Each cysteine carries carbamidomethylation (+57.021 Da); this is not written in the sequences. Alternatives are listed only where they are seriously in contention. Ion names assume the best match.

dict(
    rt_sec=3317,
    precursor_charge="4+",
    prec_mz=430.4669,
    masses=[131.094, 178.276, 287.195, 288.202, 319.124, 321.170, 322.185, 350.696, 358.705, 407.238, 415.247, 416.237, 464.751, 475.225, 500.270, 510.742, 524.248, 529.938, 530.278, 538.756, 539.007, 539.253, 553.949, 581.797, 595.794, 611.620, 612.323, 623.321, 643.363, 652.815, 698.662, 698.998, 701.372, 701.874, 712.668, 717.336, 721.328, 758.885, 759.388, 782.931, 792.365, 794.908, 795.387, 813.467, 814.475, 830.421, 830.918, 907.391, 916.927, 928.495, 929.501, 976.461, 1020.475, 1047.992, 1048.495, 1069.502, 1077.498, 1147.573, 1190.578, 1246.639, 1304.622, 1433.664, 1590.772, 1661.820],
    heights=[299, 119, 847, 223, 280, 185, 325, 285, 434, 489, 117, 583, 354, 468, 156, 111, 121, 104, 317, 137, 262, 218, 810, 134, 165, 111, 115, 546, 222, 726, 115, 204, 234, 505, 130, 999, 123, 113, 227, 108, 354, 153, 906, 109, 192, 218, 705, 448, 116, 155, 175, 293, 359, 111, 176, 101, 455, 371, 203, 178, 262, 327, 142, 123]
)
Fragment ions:
mz,ion
717.336,c13^2
795.387,c14^2
287.195,z2
652.815,c12^2
416.237,z3
623.321,z11^2
407.238,z7^2
475.225,c4
1077.498,c10
907.391,c8
1147.573,z10+H
1020.475,c9
792.365,c7
464.751,z8^2
1433.664,c13
322.185,z5^2
530.278,z4
131.094,z1
350.696,z6^2
319.124,c3
1304.622,c12
701.372,z12^2
288.202,z2+H
643.363,z5
539.253,c10^2
1190.578,c11
814.475,z7+H
1246.639,z11+H
929.501,z8+H
595.794,c11^2
500.270,z9^2
928.495,z8
721.328,c6
758.885,z13^2
510.742,c9^2
813.467,z7
529.938,z14^3
Peptide candidates:
#1 DADRVM[+15.9949]ADLGLNERK (confidence 0.99)
Calculated monoisotopic mass: 1717.8417 Da; Precursor mass error: -1.9 ppm; Bonds covered: 13 of 14; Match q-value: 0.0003; Source protein: Nesprin-1 (Syne1, Q6ZWR6); Position in protein: 4405-4419; Taxon: Mus musculus; Measured neutral mass: 1717.838 Da; Order taken from the database: V5-M6

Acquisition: Sampled organism(s): Mus musculus. Sample details: material: hippocampal synaptosomes; treatment: DSSO cross-linking. Protease: trypsin. Which instrument and fragmentation? LTQ Orbitrap and ETD.